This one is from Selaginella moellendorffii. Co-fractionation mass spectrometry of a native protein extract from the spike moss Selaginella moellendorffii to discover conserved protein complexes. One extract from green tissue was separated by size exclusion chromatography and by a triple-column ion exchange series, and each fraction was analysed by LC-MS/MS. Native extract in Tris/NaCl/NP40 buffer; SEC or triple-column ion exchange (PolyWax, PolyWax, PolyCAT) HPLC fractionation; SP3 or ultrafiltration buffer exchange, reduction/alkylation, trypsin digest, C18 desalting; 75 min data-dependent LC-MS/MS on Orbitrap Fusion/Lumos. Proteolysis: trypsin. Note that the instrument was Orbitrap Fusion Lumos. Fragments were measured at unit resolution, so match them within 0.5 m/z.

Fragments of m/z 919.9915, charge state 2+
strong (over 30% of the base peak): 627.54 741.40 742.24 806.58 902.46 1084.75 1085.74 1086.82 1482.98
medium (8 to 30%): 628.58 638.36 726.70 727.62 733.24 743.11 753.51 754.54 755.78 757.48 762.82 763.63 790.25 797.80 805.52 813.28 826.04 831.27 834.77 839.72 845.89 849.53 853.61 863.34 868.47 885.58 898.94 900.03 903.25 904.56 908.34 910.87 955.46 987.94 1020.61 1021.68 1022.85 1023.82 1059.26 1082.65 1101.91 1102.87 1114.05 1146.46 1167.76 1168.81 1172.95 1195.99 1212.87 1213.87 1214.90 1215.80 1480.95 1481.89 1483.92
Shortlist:
1. NYYLIAFEVVPTNAPK	medium, 80%
Peak assignments:
- y6, 627.54
- y6 iso1, 628.58
- y7, 726.70
- y15++, 863.34
- b7, 885.58
- y10, 1101.91
- y10 iso1, 1102.87
- y11, 1172.95
- b10, 1212.87